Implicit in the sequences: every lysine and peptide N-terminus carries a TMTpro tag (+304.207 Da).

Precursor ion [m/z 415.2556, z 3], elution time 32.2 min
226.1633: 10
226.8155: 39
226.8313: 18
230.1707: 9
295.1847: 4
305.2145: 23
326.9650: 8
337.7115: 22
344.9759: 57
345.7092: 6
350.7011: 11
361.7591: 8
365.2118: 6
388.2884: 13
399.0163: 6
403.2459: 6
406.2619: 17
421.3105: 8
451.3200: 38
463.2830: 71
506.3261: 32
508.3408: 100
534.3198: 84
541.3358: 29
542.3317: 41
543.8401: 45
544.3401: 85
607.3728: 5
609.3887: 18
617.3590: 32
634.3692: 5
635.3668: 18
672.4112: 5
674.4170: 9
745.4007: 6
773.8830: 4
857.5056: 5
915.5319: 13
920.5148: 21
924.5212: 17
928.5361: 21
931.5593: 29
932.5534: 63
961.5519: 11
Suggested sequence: TGATTGK (prob. 0.99)
Mods: only the fixed ones
Calculated monoisotopic mass: 1242.7429 Da
Mass error: +1.7 ppm
Intensity explained: 42%
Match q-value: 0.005
From protein: Hit locus orf4 (Bd0108, Q6MRH6)
Species: Bdellovibrio bacteriovorus
Observed mass: 1242.745 Da
Annotated peaks: 508.3408 is y2, 534.3198 is b3, 463.2830 is b2, 451.3200 is y1, 506.3261 is a3, 617.3590 is b4-18, 305.2145 is cleaved tag, 635.3668 is b4, 609.3887 is y3, 406.2619 is b1, 226.1633 is y1^2+, 607.3728 is a4

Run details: The sample under study is from Bdellovibrio bacteriovorus HD100. Protease used: trypsin. Acquisition instrument: Orbitrap Fusion Lumos.